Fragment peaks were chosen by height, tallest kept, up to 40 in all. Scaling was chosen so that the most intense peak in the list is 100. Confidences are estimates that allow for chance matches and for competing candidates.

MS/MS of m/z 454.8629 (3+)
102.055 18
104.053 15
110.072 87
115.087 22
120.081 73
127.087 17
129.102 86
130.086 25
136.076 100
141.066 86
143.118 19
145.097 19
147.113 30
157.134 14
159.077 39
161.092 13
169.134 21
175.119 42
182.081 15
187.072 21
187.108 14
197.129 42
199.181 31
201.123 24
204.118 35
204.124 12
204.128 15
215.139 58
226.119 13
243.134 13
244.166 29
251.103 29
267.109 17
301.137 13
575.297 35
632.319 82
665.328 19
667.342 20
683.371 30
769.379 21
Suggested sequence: ADYDEHGPSICR 0.90
Mods: none
Calculated mass: 1361.5670 Da
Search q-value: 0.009
Measured neutral mass: 1361.567 Da
Order taken from the database: A1-D2, Y3-E5, P8-C11
Annotation: 136.08 [imm Y] | 110.07 [imm H] | 632.32 [y6] | 175.12 [y1] | 159.08 [a2] | 575.30 [y5] | 187.07 [b2] | 769.38 [y7] | 102.06 [imm E]

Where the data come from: Digestion was done with trypsin. Source instrument: Q Exactive.